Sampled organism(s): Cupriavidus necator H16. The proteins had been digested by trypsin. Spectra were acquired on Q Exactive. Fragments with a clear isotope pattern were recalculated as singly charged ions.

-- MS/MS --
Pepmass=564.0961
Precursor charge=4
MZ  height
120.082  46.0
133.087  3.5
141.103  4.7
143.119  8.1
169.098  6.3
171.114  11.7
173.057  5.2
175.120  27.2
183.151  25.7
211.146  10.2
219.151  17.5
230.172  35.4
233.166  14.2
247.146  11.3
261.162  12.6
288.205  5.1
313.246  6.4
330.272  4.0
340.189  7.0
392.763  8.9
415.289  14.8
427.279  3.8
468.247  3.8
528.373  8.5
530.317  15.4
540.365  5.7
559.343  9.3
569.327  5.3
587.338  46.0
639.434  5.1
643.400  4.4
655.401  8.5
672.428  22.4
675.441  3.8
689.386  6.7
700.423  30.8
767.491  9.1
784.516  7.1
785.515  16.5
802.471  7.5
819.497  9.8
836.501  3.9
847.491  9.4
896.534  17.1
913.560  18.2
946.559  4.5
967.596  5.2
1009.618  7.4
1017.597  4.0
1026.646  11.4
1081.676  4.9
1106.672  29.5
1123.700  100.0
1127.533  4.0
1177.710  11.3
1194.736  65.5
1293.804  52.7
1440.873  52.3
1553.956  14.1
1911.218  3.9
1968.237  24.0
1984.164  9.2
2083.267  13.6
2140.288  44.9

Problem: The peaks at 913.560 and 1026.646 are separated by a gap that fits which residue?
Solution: The spacing of 113.086 matches leucine or isoleucine (L/I), whose residue mass is 113.084.

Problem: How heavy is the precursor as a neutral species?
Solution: By the relation M = (m/z − 1.00728) × 4, M is 2252.355 Da.

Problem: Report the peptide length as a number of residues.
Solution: Its length is 18 residues.

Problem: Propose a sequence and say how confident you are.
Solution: IGDGK[TMT6plex]IFVAPIEQVIRIR
Estimated confidence: 99%
Close rivals: none found

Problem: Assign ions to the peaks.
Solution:
- y1, 175.120
- y2, 288.205
- y6, 784.516
- y6^2, 392.763
- y7, 913.560
- y8, 1026.646
- y9, 1123.700
- y10, 1194.736
- y11, 1293.804
- y12, 1440.873
- y13, 1553.956
- y14, 1911.218
- y15, 1968.237
- y16, 2083.267
- y17, 2140.288
- b2, 171.114
- b5, 700.423
- y3-NH3, 427.279
- y4-NH3, 540.365
- y5-NH3, 639.434
- y6-NH3, 767.491
- y7-NH3, 896.534
- y8-NH3, 1009.618
- y9-NH3, 1106.672
- y10-NH3, 1177.710
- a2, 143.119
- a5, 672.428
- int AP-CO, 141.103
- int AP, 169.098
- int GD, 173.057
- int PI-CO, 183.151
- int PI, 211.146
- int FV-CO, 219.151
- int IF-CO, 233.166
- int FV, 247.146
- int IF, 261.162
- int PIE, 340.189
- int GK[TMT6plex], 415.289
- int PIEQ, 468.247
- int GK[TMT6plex]I, 528.373
- int DGK[TMT6plex], 530.317
- int GDGK[TMT6plex], 587.338
- int DGK[TMT6plex]I, 643.400
- int GK[TMT6plex]IF, 675.441
- imm. F, 120.082
- intact tag, 230.172

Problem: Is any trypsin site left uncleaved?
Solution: Yes; the enzyme missed 2, after K5 and R16.

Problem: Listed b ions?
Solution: b2 and b5.

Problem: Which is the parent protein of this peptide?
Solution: Nitrogen regulatory protein PII (glnK, Q0KEV0), residues 86 to 103.